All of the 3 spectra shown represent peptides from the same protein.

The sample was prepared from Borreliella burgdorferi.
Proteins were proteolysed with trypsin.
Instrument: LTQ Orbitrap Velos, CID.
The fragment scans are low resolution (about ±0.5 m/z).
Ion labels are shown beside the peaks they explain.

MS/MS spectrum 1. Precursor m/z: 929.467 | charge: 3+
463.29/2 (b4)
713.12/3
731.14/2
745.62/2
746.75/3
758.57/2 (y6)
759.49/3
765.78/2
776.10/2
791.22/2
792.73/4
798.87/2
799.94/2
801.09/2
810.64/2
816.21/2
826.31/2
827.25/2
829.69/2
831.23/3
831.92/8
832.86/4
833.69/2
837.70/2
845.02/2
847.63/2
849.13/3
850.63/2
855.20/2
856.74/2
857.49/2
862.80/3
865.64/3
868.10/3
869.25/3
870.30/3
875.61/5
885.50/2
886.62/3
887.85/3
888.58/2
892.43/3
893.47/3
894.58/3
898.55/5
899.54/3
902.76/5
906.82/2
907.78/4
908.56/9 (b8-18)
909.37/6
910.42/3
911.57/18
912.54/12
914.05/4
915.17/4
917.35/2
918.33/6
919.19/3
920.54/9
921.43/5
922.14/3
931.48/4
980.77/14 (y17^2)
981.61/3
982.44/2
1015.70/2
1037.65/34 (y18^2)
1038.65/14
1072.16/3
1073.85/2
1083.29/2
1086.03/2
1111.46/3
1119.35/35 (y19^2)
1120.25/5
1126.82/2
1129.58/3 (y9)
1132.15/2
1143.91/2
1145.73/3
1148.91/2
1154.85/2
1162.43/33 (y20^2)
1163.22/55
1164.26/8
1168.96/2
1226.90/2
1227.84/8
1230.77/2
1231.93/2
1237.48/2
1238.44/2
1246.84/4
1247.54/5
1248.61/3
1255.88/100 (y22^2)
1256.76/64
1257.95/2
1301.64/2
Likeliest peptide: YLGESYNVPVFESATNEQIQEKLK
P(correct): 99%

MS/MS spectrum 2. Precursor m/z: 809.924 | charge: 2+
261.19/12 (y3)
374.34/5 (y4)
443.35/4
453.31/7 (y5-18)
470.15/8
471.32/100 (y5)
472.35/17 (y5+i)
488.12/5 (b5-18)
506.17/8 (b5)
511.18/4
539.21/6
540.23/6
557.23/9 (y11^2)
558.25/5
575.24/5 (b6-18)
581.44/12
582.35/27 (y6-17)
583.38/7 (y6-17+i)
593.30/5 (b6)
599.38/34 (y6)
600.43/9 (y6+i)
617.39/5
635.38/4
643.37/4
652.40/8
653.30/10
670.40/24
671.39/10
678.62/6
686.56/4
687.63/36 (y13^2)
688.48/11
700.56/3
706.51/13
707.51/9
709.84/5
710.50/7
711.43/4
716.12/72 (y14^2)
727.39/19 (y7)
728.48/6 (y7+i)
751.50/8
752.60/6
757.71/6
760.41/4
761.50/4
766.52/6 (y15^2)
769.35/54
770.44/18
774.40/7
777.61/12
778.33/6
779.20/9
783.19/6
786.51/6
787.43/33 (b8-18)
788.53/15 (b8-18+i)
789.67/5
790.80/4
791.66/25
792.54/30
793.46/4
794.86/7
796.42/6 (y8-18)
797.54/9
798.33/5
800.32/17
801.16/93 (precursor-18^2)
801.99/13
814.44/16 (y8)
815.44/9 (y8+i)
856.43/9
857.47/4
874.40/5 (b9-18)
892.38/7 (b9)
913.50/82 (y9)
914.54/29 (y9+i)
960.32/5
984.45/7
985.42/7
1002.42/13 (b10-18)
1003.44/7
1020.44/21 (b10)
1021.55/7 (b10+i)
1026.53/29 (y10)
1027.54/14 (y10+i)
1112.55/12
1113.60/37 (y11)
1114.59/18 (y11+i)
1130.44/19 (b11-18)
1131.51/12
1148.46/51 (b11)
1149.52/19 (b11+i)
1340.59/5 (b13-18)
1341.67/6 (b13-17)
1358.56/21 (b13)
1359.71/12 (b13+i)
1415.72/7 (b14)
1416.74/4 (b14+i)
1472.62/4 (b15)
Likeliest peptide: STGPYSLVSQQPLGGK
P(correct): 99%

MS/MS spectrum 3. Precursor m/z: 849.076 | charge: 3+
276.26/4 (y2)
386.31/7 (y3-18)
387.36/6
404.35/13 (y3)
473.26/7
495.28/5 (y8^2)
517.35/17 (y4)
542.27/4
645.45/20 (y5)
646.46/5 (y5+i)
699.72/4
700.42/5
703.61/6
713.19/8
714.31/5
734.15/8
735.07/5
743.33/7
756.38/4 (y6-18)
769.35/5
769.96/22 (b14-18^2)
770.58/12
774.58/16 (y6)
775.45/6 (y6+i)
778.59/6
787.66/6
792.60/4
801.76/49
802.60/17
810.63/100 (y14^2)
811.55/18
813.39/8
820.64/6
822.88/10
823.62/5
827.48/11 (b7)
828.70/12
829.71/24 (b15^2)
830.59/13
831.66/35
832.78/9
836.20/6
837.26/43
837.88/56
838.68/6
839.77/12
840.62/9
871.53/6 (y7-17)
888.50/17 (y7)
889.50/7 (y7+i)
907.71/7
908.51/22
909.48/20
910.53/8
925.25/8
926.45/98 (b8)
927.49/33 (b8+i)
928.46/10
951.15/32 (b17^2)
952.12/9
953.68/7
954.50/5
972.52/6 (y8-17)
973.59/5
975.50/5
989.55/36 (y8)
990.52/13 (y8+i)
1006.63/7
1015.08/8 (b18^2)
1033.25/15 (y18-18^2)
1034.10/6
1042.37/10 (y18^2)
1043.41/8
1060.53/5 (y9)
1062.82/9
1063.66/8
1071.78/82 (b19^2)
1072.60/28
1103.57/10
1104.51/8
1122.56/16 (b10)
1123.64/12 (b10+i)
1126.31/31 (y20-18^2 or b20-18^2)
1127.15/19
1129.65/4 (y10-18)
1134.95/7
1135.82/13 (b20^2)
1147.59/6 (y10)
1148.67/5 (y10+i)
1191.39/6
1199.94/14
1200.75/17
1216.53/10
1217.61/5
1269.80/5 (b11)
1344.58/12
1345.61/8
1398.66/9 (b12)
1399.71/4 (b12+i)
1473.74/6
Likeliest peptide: YLGESYNVPVFESATNEQIQEK
P(correct): 99%

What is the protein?
DNA-directed RNA polymerase subunit beta (rpoB, Q59191).

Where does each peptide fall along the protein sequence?
YLGESYNVPVFESATNEQIQEK (972-993), YLGESYNVPVFESATNEQIQEKLK (972-995), STGPYSLVSQQPLGGK (1042-1057).

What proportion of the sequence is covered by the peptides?
A total of 40 of 1155 residues (3%).